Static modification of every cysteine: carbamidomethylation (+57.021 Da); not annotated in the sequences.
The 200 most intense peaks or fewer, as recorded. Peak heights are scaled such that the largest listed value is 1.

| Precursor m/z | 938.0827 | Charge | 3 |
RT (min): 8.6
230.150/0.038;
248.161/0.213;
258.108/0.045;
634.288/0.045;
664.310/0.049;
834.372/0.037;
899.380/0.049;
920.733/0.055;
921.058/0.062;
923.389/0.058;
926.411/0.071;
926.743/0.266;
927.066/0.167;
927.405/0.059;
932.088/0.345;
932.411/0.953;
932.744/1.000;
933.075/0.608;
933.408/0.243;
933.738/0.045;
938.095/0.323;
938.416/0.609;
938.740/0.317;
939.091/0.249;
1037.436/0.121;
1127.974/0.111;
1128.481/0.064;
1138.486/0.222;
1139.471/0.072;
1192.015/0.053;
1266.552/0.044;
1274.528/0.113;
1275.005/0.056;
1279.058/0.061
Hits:
1) QEATKNNTEETGENKTNSGDSEAETK - 90%
Elemental formula: C109H178N34O53
Matched intensity: 63%
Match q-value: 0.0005
Neutral mass: 2811.226 Da
Labelled peaks:
precursor-NH3+++ 13C 932.744
precursor-NH3+++ 932.411
precursor-NH3+++ 13C2 933.075
precursor-H2O+++ 932.088
precursor-NH3+++ 13C3 933.408
y11+ 1138.486
y2+ 248.161
y10+ 1037.436
b24-NH3++ 1274.528
y21++ 1127.974
y21++ 13C 1128.481
y9+ 923.389
y22++ 1192.015
y6+ 664.310
b2+ 258.108
y2-H2O+ 230.150
y16++ 834.372

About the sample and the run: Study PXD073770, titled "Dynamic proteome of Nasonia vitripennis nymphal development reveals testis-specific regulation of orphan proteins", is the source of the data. This one is from Nasonia vitripennis. enzyme=trypsin. Recorded on Q Exactive HF.